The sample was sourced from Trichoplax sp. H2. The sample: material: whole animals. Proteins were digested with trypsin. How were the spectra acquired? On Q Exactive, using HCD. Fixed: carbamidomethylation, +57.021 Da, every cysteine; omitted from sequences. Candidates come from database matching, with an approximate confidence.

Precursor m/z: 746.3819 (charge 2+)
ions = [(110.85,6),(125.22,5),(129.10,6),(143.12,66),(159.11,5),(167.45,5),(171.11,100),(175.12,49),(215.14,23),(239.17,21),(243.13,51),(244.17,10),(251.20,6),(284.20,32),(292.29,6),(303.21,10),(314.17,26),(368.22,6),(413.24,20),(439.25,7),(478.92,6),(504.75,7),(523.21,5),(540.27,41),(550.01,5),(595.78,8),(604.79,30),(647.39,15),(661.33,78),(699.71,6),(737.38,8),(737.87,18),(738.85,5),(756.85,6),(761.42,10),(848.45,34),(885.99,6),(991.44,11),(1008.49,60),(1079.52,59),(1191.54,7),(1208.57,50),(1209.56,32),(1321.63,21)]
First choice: AVLEACSNSGTVKR, confident
Formula: C60H106N20O22S | Error: -1.3 ppm | Backbone bonds with an ion: 9 of 13 | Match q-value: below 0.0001 | Protein: NAD-dependent epimerase/dehydratase domain-containing protein (TRIADDRAFT_52229, B3RM42) | Residues the ladder does not order: A1-V2, S9-V12
Explained peaks: {"a2": 143.12, "b2": 171.11, "y1": 175.12, "internal-LE-CO": 215.14, "internal-LE": 243.13, "b3": 284.20, "y2": 303.21, "internal-LEA": 314.17, "b4": 413.24, "y9²⁺": 504.75, "y10²⁺": 540.27, "y11-H2O²⁺": 595.78, "y11²⁺": 604.79, "y6": 647.39, "y12²⁺": 661.33, "p-H2O²⁺": 737.38, "p-NH3²⁺": 737.87, "y7": 761.42, "y8": 848.45, "y9-NH3": 991.44, "y9": 1008.49, "y10": 1079.52, "y11-NH3": 1191.54, "y11": 1208.57, "y12": 1321.63}